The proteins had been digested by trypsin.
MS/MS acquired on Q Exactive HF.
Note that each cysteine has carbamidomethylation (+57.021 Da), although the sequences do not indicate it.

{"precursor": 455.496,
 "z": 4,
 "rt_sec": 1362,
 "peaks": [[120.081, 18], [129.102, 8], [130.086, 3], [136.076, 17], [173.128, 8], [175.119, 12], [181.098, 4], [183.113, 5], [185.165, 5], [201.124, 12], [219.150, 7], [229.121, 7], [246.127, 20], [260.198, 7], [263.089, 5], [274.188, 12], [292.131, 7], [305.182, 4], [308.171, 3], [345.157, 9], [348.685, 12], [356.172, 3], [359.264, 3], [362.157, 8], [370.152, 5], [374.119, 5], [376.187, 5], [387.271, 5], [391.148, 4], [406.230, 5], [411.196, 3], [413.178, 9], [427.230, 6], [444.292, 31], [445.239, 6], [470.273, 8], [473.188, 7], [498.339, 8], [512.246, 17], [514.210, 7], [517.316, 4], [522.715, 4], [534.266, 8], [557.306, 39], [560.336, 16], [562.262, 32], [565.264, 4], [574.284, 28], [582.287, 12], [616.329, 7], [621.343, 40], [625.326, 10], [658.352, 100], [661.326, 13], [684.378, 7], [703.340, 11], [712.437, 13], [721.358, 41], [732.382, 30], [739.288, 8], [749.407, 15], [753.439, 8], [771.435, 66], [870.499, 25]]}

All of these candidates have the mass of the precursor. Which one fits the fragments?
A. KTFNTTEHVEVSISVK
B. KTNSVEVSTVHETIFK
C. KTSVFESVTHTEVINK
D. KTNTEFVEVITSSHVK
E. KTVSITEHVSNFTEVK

D (KTNTEFVEVITSSHVK).

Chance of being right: 99%
Ions assigned: y6 (658.352); y7 (771.435); b6 (721.358); y5 (557.306); b5 (574.284); y8 (870.499); imm(F) (120.081); int. VE-28 (201.124); b6-18 (703.340); int. TSSH (413.178); y4 (470.273); y1-18 (129.102); int. VE (229.121); b4 (445.239); b4-18 (427.230); int. EFV (376.187); y1-17 (130.086); int. SSHV (411.196)